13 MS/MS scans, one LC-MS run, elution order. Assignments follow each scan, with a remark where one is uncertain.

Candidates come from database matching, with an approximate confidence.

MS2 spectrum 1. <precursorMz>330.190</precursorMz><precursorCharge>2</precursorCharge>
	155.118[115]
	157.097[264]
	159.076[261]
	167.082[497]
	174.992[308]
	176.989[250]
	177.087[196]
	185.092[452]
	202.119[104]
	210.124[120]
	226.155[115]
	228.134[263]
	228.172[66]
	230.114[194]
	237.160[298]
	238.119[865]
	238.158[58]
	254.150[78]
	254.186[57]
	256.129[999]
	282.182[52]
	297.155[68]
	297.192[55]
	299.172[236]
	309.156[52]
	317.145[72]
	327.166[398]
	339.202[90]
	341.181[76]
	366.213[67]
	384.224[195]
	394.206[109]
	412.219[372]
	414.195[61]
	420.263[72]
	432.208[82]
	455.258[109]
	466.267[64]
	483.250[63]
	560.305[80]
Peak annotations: -
Call: unassigned

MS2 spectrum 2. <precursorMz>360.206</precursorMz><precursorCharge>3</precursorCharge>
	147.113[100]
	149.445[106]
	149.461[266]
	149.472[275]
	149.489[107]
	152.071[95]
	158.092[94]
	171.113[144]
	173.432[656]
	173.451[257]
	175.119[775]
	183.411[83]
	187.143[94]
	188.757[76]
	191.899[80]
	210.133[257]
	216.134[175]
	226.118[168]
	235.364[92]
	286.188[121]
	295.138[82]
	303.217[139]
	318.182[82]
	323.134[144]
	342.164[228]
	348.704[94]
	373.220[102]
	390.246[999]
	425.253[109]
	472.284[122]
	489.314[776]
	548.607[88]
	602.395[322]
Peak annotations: 175.12 is y1+ +R | 303.22 is y2+ +K | 390.25 is y3+ +S | 489.31 is y4+ +V | 602.40 is y5+ +I | 158.09 is y1-NH3+ | 286.19 is y2-NH3+ | 373.22 is y3-NH3+ | 472.28 is y4-NH3+ | 216.13 is internal SK
Call: M(+15.99)SNKIVSKR (95%)
Intensity explained: 50%
Protein: Ferredoxin--NADP(+) reductase subunit alpha (CD630_15360, Q18C55)
Location: 1-9
Organism: Clostridioides difficile

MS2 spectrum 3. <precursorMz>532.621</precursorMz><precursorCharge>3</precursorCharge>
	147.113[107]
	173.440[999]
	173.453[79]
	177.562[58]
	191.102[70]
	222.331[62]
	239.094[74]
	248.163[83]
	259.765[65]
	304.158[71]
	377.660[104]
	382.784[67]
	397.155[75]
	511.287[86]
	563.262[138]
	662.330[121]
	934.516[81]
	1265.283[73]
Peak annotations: 147.11 is y1+ +K | 248.16 is y2+ +T | 934.52 is y8+ | 563.26 is b5+ | 662.33 is b6+ +V | 511.29 is prec-CH4SO+++
Call: TRM(+15.99)GTVESTKQITK (80%)

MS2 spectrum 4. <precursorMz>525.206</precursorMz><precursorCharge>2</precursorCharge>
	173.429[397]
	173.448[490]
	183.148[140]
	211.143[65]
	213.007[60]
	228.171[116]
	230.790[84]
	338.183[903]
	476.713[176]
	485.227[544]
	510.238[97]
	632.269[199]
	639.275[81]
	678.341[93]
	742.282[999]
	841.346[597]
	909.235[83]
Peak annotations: -
Call: none found

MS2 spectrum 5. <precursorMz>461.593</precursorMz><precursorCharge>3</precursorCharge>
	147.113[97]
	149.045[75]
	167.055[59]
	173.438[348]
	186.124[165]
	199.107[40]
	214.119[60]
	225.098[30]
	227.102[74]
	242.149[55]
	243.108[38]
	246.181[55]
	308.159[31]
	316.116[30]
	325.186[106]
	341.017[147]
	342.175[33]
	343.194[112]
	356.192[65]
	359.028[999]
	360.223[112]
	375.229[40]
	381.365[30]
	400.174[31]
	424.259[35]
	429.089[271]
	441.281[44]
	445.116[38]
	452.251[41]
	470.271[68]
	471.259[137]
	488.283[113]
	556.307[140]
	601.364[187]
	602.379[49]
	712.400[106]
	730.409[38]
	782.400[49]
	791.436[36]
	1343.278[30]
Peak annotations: 147.11 is y1+ +K | 488.28 is y4+ +LNN | 601.36 is y5+ +L | 782.40 is b6+ | 470.27 is y4-H2O+ | 471.26 is y4-NH3+
Call: NRHNFILLNNK (55%)

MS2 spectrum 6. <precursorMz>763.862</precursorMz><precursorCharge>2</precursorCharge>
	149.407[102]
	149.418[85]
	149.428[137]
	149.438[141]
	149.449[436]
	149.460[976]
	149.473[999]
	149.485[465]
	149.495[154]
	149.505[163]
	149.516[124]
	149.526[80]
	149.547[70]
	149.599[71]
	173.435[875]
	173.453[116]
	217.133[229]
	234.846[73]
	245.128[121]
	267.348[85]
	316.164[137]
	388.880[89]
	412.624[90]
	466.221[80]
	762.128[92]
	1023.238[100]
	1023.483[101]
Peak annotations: -
Call: no reliable match

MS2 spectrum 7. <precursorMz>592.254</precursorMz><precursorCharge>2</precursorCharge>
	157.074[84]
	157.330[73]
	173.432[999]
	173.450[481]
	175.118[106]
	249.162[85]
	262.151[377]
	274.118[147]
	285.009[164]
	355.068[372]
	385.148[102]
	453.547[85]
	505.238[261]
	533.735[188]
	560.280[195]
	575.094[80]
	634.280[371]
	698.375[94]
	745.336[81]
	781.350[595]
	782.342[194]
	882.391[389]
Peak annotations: -
Call: no peptide assigned

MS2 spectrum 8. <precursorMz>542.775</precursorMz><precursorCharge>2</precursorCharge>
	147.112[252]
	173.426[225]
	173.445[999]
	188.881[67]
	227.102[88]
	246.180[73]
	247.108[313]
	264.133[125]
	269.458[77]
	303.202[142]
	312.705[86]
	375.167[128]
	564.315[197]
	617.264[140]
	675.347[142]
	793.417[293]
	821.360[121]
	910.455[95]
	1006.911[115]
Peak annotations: 147.11 is y1+ +K | 246.18 is y2+ +V | 303.20 is y3+ +G | 564.32 is y5+ +NF | 793.42 is y7+ +TQ | 675.35 is y6-NH3+ | 375.17 is b3-H2O+ | 617.26 is b5-H2O+ | 821.36 is b7-H2O+ | 264.13 is a2+
Call: QYTQNFGVK (95%)
Intensity explained: 44%
Protein: tRNA(Ile)-lysidine/2-thiocytidine synthase N-terminal domain-containing protein (CD630_17790, Q186Y8)
Location: 65-73
Organism: Clostridioides difficile

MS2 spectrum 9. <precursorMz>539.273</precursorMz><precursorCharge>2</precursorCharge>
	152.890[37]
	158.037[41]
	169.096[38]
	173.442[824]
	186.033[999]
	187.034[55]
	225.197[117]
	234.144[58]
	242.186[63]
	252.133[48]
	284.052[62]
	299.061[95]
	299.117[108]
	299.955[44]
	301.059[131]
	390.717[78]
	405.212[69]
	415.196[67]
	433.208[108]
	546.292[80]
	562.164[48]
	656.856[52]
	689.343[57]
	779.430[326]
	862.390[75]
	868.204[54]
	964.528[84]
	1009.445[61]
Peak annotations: -
Call: no peptide assigned

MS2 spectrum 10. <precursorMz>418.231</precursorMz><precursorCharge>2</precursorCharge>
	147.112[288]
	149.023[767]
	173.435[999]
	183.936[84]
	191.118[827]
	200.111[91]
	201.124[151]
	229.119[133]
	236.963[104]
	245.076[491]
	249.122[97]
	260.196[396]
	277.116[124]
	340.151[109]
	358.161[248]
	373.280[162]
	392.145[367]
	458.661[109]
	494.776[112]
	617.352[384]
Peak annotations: -
Call: no peptide assigned

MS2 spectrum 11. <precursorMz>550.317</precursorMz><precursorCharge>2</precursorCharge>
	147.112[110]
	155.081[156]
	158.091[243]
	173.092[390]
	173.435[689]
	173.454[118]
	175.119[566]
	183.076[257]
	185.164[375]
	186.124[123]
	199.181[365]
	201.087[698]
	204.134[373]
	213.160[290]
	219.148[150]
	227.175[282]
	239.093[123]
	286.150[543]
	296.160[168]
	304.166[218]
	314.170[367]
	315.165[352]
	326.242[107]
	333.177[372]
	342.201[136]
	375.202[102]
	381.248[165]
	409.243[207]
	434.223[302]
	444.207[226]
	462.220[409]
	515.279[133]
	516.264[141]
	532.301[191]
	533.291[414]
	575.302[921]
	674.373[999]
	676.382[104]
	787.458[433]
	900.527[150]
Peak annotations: -
Call: no reliable match

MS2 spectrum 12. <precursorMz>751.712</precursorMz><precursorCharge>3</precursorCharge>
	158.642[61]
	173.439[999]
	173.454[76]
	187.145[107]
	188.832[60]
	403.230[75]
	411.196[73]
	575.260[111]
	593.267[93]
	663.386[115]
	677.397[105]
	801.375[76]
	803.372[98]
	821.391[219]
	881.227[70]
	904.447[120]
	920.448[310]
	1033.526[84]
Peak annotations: -
Call: no reliable match

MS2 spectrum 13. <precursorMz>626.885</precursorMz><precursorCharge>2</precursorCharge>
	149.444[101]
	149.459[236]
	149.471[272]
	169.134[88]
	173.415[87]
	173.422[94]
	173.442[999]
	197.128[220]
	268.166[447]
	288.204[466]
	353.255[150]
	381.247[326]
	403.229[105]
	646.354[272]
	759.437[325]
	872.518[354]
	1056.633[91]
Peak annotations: -
Call: no confident match

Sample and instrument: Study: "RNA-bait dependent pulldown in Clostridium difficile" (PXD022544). The sample derives from Clostridioides difficile 630. Digestion was done with trypsin. Spectra from Orbitrap Fusion, fragmentation method HCD.